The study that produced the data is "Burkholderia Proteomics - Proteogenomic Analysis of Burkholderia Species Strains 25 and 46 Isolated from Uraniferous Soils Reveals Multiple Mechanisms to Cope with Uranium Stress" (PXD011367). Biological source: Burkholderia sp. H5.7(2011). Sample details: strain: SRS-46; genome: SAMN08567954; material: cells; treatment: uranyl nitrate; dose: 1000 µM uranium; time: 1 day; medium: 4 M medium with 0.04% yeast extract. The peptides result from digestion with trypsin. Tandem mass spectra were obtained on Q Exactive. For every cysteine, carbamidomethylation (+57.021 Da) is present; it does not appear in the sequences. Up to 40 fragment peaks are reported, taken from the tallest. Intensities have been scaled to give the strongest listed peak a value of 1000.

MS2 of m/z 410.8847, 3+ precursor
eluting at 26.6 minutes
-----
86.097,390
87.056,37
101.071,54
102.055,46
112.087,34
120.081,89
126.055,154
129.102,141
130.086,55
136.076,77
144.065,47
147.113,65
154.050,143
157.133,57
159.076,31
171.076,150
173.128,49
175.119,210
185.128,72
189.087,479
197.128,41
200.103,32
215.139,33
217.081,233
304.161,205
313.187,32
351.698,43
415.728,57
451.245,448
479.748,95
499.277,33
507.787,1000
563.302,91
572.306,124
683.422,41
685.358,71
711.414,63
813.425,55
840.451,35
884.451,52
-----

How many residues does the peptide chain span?
The peptide has 10 residues.

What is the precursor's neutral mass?
First m/z − 1.00728, then × 3: 1229.632 Da.

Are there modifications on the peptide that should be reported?
Nope.

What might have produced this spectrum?
SELAQLREER - 0.99

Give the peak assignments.
175.119: y1, 304.161: y2, 351.698: y5^2, 415.728: y6^2, 451.245: y7^2, 507.787: y8^2, 572.306: y9^2, 217.081: b2, 685.358: y5-NH3, 813.425: y6-NH3, 884.451: y7-NH3, 499.277: y8-NH3^2, 563.302: y9-H2O^2, 189.087: a2, 157.133: internal LA-CO, 185.128: internal LA, 200.103: internal AQ, 313.187: internal LAQ, 86.097: imm. L/I, 101.071: imm. Q, 102.055: imm. E, 112.087: imm. R-NH3

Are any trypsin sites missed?
1; cleavage was missed after R7.